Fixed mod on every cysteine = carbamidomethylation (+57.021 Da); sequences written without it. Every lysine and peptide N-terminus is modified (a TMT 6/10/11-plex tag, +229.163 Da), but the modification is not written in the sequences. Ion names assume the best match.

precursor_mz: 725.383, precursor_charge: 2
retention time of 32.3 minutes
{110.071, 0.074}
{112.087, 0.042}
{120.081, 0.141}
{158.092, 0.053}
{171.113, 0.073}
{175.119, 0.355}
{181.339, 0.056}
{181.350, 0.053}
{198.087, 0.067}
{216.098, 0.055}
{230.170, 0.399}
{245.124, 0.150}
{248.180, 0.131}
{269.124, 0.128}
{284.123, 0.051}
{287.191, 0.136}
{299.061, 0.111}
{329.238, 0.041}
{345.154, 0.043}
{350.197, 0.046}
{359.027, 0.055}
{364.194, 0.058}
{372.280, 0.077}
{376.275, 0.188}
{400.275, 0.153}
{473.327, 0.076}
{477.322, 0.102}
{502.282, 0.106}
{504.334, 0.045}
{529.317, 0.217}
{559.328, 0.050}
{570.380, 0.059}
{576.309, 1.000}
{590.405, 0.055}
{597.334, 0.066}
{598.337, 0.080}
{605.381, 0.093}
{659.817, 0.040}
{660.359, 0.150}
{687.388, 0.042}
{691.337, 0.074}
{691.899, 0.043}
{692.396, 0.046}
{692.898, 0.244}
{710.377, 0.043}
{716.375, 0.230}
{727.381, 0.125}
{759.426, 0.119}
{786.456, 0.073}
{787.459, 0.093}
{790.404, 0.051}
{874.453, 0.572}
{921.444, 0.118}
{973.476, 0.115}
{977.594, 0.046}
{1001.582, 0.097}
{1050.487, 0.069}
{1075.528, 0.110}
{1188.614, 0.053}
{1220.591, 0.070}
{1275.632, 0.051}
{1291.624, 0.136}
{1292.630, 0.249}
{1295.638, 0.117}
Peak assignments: 175.119 [y1 +R]; 576.309 [y6]; 691.337 [y7 +D]; 790.404 [y8 +V]; 921.444 [y9 +M]; 1050.487 [y10 +E]; 287.191 [b1 +G]; 400.275 [b2 +L]; 529.317 [b3 +E]; 660.359 [b4 +M]; 759.426 [b5 +V]; 874.453 [b6 +D]; 1075.528 [b9 +GSG]; 1188.614 [b10 +L]; 1275.632 [b11 +S]; 158.092 [y1-NH3]; 245.124 [y2-NH3]; 372.280 [a2]; 716.375 [precursor-H2O 2+]; 171.113 [internal GL]; 112.087 [imm. R-NH3]; 230.170 [tag ion]
What it could be:
* GLEMVDGSGLSR - 99%
Mods: only the fixed ones
Formula: C57[13C]4H105N16[15N]O21S
Calculated mass: 1448.7496 Da
Backbone bonds with an ion: 9 of 11
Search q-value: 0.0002
Protein match: D-alanyl-D-alanine carboxypeptidase/D-alanyl-D-alanine-endopeptidase (dacB, A0ABX6NGR9)
Location: 404-415
Observed mass: 1448.751 Da

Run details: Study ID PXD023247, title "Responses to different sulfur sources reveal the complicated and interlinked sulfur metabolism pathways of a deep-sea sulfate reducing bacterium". Sample origin: Oceanidesulfovibrio marinus. Sample conditions: run type: fraction series; strain: CS1; material: cells. enzyme=trypsin. Fragmentation: HCD; instrument: Q Exactive Plus.